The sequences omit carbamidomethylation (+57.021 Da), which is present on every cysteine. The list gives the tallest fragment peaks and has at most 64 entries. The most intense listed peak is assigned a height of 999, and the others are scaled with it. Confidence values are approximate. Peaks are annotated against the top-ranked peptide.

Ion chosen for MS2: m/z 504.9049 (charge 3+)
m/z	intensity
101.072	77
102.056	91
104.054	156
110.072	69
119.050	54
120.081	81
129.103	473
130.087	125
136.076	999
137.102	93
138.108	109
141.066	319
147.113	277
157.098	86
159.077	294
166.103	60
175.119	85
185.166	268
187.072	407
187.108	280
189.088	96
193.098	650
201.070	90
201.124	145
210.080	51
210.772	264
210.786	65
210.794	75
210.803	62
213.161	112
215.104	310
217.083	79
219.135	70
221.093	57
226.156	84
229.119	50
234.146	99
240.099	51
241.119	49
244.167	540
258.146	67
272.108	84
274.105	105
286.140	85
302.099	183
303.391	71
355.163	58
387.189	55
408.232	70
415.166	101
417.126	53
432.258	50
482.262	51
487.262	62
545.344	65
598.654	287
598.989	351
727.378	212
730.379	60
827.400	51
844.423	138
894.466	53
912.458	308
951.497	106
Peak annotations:
| m/z | ion |
|---|---|
| 147.113 | y1 +K |
| 234.146 | y2 +S |
| 727.378 | y7 |
| 912.458 | y9 +GQ |
| 187.072 | b2 +AD |
| 129.103 | y1-H2O |
| 130.087 | y1-NH3 |
| 240.099 | b3-H2O |
| 159.077 | a2 |
| 101.072 | imm(Q) |
| 102.056 | imm(E) |
| 110.072 | imm(H) |
Rank 1: ADADDLGQGGHELSK
Certainty: strong, 90%
Modified residues: none; Bonds covered: 5 of 14; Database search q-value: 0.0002; Taxon: Drosophila melanogaster; Stretches of unproven order: A1-D2, A3-L6, G7-Q8, G9-L13

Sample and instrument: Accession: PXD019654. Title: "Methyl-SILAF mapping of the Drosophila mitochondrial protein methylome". The sample derives from Drosophila melanogaster. The study maps mitochondrial protein methylation in Drosophila larvae using stable isotope labelling of amino acids in flies (methyl-SILAF) on holidic food. These runs appear to test whether folate species contribute methyl groups to proteins: larvae were fed heavy-labelled serine and total lysates were compared with a background run. The protein sample was treated with trypsin for digestion. Precursors were fragmented using HCD.